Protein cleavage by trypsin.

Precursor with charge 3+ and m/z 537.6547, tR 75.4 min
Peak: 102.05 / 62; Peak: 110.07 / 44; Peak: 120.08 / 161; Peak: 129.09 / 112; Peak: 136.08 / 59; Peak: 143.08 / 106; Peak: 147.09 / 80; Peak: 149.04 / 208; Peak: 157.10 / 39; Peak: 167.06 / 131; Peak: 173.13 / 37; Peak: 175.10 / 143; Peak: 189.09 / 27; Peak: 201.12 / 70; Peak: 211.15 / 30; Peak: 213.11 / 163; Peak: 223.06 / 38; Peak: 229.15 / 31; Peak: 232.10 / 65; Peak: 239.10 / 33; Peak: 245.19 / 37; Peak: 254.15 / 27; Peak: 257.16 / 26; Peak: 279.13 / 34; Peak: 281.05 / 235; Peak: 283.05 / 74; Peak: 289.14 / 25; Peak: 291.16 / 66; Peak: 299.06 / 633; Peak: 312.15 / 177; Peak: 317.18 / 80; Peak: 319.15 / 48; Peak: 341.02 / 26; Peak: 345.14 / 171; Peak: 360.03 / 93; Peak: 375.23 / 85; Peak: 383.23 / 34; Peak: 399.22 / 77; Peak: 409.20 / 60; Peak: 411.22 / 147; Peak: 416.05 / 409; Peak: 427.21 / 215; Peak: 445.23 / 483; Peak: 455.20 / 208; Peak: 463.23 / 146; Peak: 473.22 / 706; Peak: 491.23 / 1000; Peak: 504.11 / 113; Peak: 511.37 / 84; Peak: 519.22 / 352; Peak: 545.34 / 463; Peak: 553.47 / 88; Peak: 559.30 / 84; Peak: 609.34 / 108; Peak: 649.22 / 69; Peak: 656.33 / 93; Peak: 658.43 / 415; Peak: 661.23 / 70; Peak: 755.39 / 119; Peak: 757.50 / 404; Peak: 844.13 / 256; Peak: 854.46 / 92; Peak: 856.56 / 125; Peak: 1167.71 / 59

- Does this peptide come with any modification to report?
  No modifications to list.

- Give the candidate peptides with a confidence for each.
  SSGLVPDVVVIVATVR (secure, 99%)

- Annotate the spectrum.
  375.23 -> y3, 545.34 -> y5, 658.43 -> y6, 757.50 -> y7, 856.56 -> y8, 1167.71 -> y11, 232.10 -> b3, 656.33 -> b7, 755.39 -> b8, 854.46 -> b9, 257.16 -> y2-NH3

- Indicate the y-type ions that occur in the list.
  y3, y5, y6, y7, y8 and y11.

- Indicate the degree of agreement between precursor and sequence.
  Error +1.2 ppm vs. calculated m/z 537.6540.

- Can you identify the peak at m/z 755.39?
  m/z 755.39: b8, the first 8 residues (SSGLVPDV), charge 1+.